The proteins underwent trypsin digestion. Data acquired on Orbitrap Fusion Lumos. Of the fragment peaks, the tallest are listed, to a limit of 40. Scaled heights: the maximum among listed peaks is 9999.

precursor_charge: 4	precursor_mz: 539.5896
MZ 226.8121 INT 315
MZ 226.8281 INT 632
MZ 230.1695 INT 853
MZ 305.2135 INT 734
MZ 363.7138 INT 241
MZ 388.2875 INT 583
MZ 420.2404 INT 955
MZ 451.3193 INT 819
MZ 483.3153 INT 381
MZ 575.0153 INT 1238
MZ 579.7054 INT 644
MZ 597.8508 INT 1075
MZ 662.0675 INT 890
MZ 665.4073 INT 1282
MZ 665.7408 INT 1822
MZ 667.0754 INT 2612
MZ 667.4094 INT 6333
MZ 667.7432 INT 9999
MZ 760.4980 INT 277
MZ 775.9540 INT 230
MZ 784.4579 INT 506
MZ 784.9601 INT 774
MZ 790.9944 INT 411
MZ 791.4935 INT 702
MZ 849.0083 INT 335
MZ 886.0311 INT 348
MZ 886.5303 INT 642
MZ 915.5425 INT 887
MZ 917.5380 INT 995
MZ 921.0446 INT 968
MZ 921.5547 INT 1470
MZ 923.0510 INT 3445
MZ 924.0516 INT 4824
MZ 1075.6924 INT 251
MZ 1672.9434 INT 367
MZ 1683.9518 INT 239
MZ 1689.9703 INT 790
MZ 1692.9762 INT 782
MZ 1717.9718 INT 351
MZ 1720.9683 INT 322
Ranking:
* [+304.2071]-DLK[+304.2071]DNIALGRK[+304.2071] (prob. 0.90)
Modified residues: a TMTpro tag on the N-terminus, a TMTpro tag on K3 and a TMTpro tag on K11; Molecular formula: C77[13C]21H170N20[15N]6O26; Calculated mass: 2154.3306 Da; Mass error: -0.6 ppm; Backbone bonds with an ion: 5 of 10; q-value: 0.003; Residues the ladder does not order: L2-K3, I6-R10
Peaks accounted for: cleaved tag (305.2135), b1 (420.2404), y1 (451.3193), b3^2+ (483.3153), b5^2+ (597.8508), y4-17 (760.4980), y7 (1075.6924)